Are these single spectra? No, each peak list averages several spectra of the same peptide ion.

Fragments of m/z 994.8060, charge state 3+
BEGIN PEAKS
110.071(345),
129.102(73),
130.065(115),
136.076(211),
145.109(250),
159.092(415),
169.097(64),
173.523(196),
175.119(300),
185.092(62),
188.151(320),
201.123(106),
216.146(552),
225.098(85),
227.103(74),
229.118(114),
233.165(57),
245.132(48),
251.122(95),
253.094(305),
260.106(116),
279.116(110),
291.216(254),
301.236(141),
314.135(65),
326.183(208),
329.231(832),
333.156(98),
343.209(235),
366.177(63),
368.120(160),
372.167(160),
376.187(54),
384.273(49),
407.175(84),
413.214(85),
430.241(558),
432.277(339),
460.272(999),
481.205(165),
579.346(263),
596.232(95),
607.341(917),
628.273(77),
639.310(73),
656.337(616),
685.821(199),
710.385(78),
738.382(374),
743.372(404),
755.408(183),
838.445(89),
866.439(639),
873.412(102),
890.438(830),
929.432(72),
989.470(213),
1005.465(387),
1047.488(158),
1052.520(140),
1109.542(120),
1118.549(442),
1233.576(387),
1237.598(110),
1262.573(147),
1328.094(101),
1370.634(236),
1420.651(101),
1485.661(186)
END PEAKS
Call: (itraq4)-ALMFMQWGQFIDHDLDFSPESPAR, secure
Calculated mass: 2981.3962 Da
Share of listed intensity explained: 88%
Assigned peaks:
y1	175.12
y3	343.21
y4	430.24
y6	656.34
y7	743.37
y8	890.44
y9	1005.47
y10	1118.55
y11	1233.58
y12	1370.63
y12^2	685.82
y13	1485.66
y15^2	873.41
b1	216.15
b2	329.23
b3	460.27
b4	607.34
b5	738.38
b6	866.44
b7	1052.52
b8	1109.54
b9	1237.60
b15^2	989.47
y3-NH3	326.18
y4-NH3	413.21
y6-NH3	639.31
a1	188.15
a2	301.24
a3	432.28
a4	579.35
a5	710.39
a6	838.45
internal-PA	169.10
internal-SP	185.09
internal-ID-CO	201.12
internal-DH-CO	225.10
internal-PE	227.10
internal-ID	229.12
internal-LM	245.13
internal-MF-CO	251.12
internal-DH	253.09
internal-MQ	260.11
internal-MF	279.12
internal-SPE	314.14
internal-GQF	333.16
internal-IDH	366.18
internal-DHD	368.12
internal-QWG	372.17
internal-FID	376.19
internal-FMQ	407.18
internal-IDHD	481.21
imm(H)	110.07
imm(W)	159.09
cleaved tag	145.11

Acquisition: The sample is from Plasmodium falciparum. Fragmented using HCD.